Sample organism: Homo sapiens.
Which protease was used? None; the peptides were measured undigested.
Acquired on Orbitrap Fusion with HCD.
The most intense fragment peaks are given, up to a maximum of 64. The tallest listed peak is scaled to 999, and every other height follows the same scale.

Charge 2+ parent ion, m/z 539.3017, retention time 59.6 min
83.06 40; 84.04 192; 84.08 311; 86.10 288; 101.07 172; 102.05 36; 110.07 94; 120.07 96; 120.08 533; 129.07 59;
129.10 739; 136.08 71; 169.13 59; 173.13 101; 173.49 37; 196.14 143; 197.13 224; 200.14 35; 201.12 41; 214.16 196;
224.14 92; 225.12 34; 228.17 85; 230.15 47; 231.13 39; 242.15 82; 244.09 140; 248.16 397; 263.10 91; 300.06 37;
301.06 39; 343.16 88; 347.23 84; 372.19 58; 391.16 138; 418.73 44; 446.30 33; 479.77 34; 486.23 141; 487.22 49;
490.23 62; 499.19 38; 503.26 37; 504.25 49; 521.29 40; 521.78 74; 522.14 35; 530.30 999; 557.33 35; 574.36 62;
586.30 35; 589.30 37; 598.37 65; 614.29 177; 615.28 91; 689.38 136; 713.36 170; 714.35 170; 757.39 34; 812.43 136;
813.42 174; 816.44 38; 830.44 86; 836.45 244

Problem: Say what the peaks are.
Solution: 530.30 is precursor-H2O++ | 120.08 is imm F | 248.16 is y2+ | 84.08 is imm K-NH3 | 86.10 is imm L/I | 836.45 is y7+ | 214.16 is a2+ | 84.04 is imm Q-NH3 | 614.29 is b5-H2O+ | 813.42 is b7-NH3+ | 101.07 is a1+ | 713.36 is b6-H2O+ | 714.35 is b6-NH3+ | 486.23 is b4-H2O+ | 244.09 is int(DQ) | 391.16 is int(FDQ) | 812.43 is b7-H2O+ | 689.38 is y6+ | 120.07 is y1+ | 224.14 is b2-H2O+ | 615.28 is b5-NH3+ | 263.10 is int(FD) | 343.16 is int(DQV) | 830.44 is b7+ | 228.17 is int(VK) | 347.23 is y3+ | 242.15 is b2+ | 574.36 is y5+ | 490.23 is int(FDQV) | 372.19 is b3-NH3+ | 487.22 is b4-NH3+ | 504.25 is b4+ | 230.15 is y2-H2O+ | 418.73 is y7++ | 231.13 is y2-NH3+ | 102.05 is y1-H2O+ | 557.33 is y5-NH3+ | 225.12 is b2-NH3+ | 479.77 is b8++ | 446.30 is y4+

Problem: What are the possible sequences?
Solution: QLFDQVVKT
Est. probability: 99%
Alternatives: nothing close

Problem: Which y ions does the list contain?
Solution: y1, y2, y3, y4, y5, y6 and y7.

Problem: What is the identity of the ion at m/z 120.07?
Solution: m/z 120.07 is assigned as y1+, that is, the last residue (T), charge 1+.

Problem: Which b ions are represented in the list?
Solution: b2, b4, b7 and b8.